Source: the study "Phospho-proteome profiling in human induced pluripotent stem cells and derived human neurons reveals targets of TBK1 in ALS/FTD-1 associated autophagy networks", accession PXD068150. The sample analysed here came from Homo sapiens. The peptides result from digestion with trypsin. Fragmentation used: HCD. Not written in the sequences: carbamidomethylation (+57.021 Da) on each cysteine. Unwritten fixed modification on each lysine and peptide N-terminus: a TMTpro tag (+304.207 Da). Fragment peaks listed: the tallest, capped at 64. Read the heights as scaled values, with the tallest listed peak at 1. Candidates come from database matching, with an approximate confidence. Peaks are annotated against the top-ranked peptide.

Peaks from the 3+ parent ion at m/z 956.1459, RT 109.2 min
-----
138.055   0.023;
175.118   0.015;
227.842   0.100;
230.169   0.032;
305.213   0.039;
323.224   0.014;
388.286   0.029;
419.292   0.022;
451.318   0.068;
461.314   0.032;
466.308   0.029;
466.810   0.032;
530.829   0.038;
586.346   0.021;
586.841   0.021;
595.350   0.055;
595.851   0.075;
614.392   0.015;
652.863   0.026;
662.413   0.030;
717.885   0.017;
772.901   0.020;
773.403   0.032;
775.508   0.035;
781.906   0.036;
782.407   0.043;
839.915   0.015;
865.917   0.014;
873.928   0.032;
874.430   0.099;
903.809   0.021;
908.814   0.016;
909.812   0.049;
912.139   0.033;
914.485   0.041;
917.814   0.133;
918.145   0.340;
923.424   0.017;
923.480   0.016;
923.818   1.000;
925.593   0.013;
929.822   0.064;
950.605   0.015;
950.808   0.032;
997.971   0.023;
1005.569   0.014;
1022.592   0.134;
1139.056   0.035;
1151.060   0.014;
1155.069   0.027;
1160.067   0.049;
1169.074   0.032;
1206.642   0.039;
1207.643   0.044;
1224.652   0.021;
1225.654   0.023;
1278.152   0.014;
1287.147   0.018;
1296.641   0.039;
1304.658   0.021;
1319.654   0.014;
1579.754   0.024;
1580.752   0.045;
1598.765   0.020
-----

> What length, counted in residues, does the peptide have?
The peptide has 18 residues.

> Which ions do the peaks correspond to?
tag ion	305.213
y_1	451.318
b_1	461.314
y_5²⁺	466.308
y_5²⁺ iso1	466.810
y_6²⁺	530.829
y_7-H2O²⁺	586.346
y_7-NH3²⁺	586.841
y_7²⁺	595.350
y_7²⁺ iso1	595.851
b_3-NH3	614.392
y_8²⁺	652.863
y_10-H2O²⁺	772.901
y_10-H2O²⁺ iso1	773.403
y_4	775.508
y_10²⁺	781.906
y_10²⁺ iso1	782.407
y_12-H3PO4²⁺	873.928
parent-H3PO4³⁺	923.480
b_6-NH3	1005.569
b_6	1022.592
b_8-H3PO4	1206.642
b_8-H3PO4 iso1	1207.643
b_11-H3PO4	1579.754
b_11-H3PO4 iso1	1580.752

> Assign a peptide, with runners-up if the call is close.
RGLLYDS[Phospho]DEEDEERPARK - 99%

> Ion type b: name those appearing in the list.
b1 and b6.

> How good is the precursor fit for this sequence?
The deviation from the calculated m/z of 956.1458 is +0.1 ppm.